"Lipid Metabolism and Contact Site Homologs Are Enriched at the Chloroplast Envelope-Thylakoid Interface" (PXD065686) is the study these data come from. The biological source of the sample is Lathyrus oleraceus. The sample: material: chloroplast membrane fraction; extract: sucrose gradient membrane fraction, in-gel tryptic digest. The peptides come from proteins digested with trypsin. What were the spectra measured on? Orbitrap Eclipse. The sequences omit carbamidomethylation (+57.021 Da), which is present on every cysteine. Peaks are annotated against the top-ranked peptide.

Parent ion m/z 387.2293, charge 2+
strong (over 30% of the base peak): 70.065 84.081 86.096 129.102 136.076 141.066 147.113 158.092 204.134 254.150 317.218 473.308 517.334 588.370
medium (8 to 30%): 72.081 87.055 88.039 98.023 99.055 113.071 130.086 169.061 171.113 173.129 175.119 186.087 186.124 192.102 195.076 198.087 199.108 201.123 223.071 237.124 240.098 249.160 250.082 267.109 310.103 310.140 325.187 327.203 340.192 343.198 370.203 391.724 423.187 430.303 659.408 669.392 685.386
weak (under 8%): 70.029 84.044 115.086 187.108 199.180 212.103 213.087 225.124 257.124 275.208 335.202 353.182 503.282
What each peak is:
147.113  y1 +K
204.134  y2 +G
317.218  y3 +L
430.303  y4 +L
517.334  y5 +S
588.370  y6 +A
659.408  y7 +A
186.087  b2 +NA
257.124  b3 +A
129.102  y1-H2O
130.086  y1-NH3
186.124  y2-H2O
187.108  y2-NH3
169.061  b2-NH3
240.098  b3-NH3
87.055  a1
158.092  a2
171.113  internal LG
173.129  internal SL-CO
201.123  internal SL
343.198  internal AASL
84.081  immonium K-NH3
86.096  immonium L/I
Hits:
- NAASLLGK - 0.99
PTMs: none
Matched intensity: 56%
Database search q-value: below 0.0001
Protein: Uncharacterized protein (KIW84_050541, A0A9D4WK44)
Taxon: Pisum sativum
Neutral mass: 772.444 Da
Order taken from the database: none